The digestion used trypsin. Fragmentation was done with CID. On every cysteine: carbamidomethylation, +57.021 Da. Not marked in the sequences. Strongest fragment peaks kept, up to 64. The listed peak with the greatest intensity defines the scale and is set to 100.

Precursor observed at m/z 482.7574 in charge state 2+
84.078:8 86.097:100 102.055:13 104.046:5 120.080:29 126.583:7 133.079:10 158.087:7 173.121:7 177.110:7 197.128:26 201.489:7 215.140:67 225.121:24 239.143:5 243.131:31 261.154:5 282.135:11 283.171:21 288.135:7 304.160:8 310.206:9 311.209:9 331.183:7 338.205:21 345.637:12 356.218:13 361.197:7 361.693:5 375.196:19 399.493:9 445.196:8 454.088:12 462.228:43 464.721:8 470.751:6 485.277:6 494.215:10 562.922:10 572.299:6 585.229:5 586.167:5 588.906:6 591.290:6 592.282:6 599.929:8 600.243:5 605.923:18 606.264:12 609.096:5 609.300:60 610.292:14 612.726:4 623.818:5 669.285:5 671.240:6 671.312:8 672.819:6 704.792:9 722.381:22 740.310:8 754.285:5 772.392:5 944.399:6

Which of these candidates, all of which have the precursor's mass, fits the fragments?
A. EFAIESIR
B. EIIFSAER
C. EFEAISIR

B fits best.

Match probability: 99%
Identified fragments:
ion	m/z
y2+ +ER	304.160
y3+ +A	375.196
y4+ +S	462.228
y5+ +F	609.300
y6+ +I	722.381
y6++	361.693
b2+ +EI	243.131
b3+ +I	356.218
y4-NH3+	445.196
y5-H2O+	591.290
b2-H2O+	225.121
b3-H2O+	338.205
b4-H2O+	485.277
b5-H2O+	572.299
b7-H2O+	772.392
a1+	102.055
a2+	215.140
imm L/I	86.097
imm F	120.080